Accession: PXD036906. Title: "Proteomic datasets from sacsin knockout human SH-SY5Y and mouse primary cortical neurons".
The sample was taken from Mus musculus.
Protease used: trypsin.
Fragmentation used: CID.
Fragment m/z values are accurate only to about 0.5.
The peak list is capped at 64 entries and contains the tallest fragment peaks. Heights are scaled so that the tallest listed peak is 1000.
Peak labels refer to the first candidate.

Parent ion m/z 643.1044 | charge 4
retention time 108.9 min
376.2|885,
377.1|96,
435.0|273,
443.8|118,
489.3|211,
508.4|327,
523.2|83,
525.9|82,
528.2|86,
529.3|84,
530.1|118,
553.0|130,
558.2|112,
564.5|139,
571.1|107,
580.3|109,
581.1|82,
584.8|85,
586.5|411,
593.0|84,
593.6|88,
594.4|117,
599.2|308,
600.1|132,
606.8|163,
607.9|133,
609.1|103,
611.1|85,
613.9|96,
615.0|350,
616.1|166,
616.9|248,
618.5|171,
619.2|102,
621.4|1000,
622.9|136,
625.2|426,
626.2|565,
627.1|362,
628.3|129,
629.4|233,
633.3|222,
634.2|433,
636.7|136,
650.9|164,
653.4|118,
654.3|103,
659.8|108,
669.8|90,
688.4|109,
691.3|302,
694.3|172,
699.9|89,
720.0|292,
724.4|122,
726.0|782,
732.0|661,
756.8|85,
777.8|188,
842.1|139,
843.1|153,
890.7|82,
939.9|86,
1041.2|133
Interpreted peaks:
- y1 +K(+229.16), 376.2
- y2 +L, 489.3
- y4 +DS, 691.3
- y8²⁺, 626.2
- y9²⁺ +S, 669.8
- y11²⁺ +DT, 777.8
- b10²⁺, 659.8
- b13²⁺ +FQW, 890.7
- b14²⁺ +V, 939.9
- b16²⁺ +DS, 1041.2
- y1 13C, 377.1
Peptide call: (+229.16)-PIFLSVEDTSFQWVDSLK(+229.16)
Certainty: confident, 99%
Lower-ranked matches: none in contention
Modified residues: a TMT 6/10/11-plex tag on the N-terminus and a TMT 6/10/11-plex tag on K18; Elemental formula: C115[13C]8H187N23[15N]2O34; Explained intensity: 20%; Backbone bonds with an ion: 7 of 17; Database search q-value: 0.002; Protein match: Fatty acid synthase (Fasn, P19096); Organism: Mus musculus; Neutral mass: 2568.388 Da; Residues the ladder does not order: P1-E7, D8-T9, F11-W13, D15-S16